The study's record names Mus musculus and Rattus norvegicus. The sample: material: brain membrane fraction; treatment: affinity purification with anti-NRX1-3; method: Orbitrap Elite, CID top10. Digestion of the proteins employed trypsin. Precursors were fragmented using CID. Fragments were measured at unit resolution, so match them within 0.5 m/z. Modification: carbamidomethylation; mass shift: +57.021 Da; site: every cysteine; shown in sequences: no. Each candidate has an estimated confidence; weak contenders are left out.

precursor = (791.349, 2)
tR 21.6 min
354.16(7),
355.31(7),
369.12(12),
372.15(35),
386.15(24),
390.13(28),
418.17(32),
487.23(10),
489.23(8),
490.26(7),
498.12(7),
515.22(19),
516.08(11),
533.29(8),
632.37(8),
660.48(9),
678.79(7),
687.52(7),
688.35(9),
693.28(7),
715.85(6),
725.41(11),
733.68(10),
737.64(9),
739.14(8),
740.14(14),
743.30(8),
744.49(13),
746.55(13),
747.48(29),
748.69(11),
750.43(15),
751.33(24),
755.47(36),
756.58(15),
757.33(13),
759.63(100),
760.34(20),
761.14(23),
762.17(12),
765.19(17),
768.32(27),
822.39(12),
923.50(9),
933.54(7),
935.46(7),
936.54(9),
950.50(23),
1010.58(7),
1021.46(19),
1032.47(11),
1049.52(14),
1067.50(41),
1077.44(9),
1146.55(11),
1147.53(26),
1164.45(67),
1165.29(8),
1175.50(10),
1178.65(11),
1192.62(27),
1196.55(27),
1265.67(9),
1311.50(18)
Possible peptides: {"NRDEGSYQVDQS[Formyl]R": "85%", "other": "15%"}
Molecular formula: C62H96N22O27 | Explained intensity: 41% | Backbone bonds with an ion: 9 of 12 | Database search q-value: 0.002
Labelled peaks: 369.12 b3-17, 386.15 b3, 418.17 y3, 487.23 a4, 498.12 b4-17, 515.22 b4, 533.29 y4, 632.37 y5, 743.30 y6-17, 760.34 y6, 822.39 b7, 923.50 y7, 950.50 b8, 1010.58 y8, 1021.46 a9, 1032.47 b9-17, 1049.52 b9, 1067.50 y9, 1146.55 b10-18, 1147.53 b10-17, 1164.45 b10, 1165.29 b10 isotope, 1196.55 y10, 1311.50 y11